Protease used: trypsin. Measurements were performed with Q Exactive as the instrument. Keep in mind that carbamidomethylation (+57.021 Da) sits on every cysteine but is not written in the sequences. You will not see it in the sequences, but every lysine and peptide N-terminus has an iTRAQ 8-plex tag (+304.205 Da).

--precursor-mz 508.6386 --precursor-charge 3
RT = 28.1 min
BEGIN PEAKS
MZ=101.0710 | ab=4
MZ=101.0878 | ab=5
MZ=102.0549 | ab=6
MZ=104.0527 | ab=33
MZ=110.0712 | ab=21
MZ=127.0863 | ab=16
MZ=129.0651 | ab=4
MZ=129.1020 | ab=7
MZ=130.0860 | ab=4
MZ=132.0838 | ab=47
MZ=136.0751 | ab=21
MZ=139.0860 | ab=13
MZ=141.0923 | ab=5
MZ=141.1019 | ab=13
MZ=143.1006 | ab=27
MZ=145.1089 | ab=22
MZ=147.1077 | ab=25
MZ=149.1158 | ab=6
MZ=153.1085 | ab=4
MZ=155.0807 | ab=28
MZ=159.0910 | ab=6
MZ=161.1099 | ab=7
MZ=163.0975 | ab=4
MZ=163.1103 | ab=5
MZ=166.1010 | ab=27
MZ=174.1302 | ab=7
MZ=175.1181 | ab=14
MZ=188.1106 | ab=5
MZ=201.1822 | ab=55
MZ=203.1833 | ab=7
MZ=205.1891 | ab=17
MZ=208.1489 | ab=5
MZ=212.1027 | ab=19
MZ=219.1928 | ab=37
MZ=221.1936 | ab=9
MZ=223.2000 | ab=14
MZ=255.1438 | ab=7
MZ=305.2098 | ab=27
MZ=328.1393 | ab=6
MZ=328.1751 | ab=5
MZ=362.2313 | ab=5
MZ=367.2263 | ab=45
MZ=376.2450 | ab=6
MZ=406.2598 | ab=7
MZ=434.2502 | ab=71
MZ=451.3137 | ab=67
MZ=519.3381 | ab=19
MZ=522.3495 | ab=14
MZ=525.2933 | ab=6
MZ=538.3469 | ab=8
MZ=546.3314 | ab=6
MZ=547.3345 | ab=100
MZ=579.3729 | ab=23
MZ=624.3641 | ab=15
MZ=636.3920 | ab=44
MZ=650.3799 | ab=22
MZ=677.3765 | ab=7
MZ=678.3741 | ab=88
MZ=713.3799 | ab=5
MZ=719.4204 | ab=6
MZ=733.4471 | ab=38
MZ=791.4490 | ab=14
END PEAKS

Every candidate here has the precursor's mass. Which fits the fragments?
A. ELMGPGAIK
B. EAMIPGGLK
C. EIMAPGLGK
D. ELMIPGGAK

Candidate D.

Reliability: 99%
Explained peaks:
- 451.3137: y1
- 522.3495: y2
- 579.3729: y3
- 636.3920: y4
- 733.4471: y5
- 367.2263: y5^2
- 434.2502: b1
- 547.3345: b2
- 678.3741: b3
- 791.4490: b4
- 406.2598: a1
- 519.3381: a2
- 650.3799: a3
- 101.0710: int. GA-CO
- 127.0863: int. PG-CO
- 129.0651: int. GA
- 155.0807: int. PG
- 212.1027: int. PGG
- 102.0549: E immonium
- 104.0527: M immonium
- 305.2098: tag ion